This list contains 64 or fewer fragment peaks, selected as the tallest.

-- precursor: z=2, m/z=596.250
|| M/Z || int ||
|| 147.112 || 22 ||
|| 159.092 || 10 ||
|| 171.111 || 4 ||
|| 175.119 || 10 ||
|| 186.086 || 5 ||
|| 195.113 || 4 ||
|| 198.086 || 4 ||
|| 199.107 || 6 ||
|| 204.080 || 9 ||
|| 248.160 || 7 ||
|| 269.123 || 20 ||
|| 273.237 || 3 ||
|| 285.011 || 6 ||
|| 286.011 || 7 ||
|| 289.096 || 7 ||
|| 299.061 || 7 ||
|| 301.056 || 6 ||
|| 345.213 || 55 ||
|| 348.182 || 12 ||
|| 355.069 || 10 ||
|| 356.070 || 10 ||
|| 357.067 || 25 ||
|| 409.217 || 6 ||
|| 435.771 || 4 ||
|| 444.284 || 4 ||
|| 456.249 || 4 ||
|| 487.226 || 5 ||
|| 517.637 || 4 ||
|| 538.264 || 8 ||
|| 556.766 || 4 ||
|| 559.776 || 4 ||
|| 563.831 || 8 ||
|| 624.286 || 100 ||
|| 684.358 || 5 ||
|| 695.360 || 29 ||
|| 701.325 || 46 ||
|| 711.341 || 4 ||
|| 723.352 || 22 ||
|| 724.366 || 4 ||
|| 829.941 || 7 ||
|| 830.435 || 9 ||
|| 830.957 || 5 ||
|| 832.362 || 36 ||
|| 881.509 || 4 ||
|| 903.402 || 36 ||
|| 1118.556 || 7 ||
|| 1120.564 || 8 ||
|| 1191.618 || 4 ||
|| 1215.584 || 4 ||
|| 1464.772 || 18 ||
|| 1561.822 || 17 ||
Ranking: {"GAC(cam)AMYEYAR": "almost certain, 99%"}
Molecular formula: C50H74N14O16S2; Calculated monoisotopic mass: 1190.4849 Da; Cleavages seen: 6 of 9; Protein match: NUP160 middle TPR domain-containing protein (npp-6, Q8T8M4); Residues: 1103-1112; Species: Caenorhabditis elegans; Order not shown by the fragments: G1-C3, Y8-A9
Identified fragments: 175.119: y1, 409.217: y3, 538.264: y4, 701.325: y5, 832.362: y6, 903.402: y7, 289.096: b3

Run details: Sample organism: Caenorhabditis elegans. Experimental condition: material: whole worm lysate, RNA bait pulldown; time: gravid adult; medium: NGM plates with E. coli HB101. Digestion protease: trypsin. These spectra were measured on Q Exactive. Multiply charged fragments may be listed at their singly charged m/z, since the data were charge-deconvoluted.